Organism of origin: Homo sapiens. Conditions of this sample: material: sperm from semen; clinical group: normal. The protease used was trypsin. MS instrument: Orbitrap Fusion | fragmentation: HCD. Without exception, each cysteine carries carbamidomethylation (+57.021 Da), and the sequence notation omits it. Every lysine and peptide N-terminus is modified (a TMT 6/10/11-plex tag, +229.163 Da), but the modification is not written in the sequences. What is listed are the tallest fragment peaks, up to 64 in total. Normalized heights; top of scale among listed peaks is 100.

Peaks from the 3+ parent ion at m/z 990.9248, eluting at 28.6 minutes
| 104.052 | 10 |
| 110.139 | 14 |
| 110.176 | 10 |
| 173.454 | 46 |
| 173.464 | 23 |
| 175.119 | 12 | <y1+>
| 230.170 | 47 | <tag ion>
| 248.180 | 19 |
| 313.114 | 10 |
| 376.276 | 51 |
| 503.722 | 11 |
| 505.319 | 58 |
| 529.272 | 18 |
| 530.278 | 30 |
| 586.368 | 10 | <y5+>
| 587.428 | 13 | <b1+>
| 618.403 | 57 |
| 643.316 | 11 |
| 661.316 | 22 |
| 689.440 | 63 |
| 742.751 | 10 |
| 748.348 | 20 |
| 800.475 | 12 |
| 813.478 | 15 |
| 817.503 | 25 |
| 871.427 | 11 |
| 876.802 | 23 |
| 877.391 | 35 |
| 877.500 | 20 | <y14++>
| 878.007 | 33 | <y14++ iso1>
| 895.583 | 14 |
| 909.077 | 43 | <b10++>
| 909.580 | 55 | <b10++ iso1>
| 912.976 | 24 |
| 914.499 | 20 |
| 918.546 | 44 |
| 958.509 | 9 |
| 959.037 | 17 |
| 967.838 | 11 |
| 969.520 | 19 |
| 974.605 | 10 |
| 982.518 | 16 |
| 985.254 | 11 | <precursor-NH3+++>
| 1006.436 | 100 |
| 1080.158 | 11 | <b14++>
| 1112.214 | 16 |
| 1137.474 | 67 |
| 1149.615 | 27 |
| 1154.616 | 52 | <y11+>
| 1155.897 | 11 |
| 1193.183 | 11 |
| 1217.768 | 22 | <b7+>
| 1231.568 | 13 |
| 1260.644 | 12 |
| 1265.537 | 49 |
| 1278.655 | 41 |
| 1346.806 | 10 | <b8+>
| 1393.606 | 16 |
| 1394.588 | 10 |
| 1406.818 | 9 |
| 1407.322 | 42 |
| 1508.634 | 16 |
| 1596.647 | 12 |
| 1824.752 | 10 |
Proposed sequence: KFGVVLDEIKPSSAPELQAVR (90%)
Calculated monoisotopic mass: 2969.7522 Da
Precursor mass error: +0.1 ppm
Share of listed intensity explained: 21%
Backbone bonds with an ion: 7 of 20
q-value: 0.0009
Protein: Coatomer subunit epsilon (COPE, O14579)
Location: 65-85
Species: Homo sapiens
Neutral mass: 2969.753 Da